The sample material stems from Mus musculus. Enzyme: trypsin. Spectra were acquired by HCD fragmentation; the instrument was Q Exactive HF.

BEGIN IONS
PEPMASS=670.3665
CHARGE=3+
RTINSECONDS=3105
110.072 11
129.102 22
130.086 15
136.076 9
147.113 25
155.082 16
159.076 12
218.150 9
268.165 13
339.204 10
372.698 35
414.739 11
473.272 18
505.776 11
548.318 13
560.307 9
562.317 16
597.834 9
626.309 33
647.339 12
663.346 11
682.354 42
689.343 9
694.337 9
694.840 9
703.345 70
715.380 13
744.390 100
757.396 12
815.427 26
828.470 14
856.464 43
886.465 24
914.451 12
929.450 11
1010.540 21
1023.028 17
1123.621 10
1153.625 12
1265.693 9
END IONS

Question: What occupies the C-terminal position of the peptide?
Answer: K = lysine.

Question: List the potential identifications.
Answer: TGSAVARNVPGLAAPSSPTQK 0.99

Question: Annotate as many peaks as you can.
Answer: 744.390 (y7+), 856.464 (b9+), 372.698 (y7++), 815.427 (y8+), 147.113 (y1+), 886.465 (y9+), 129.102 (y1-H2O+), 1010.540 (b11+), 473.272 (y4+), 562.317 (b12++), 155.082 (PG internal), 130.086 (y1-NH3+), 828.470 (a9+), 268.165 (PGL internal), 757.396 (b8+), 159.076 (b2+), 1153.625 (y12+), 647.339 (y6+), 505.776 (b11++), 1123.621 (b12+), 339.204 (PGLA internal), 597.834 (b13++), 560.307 (y5+), 1265.693 (b14+)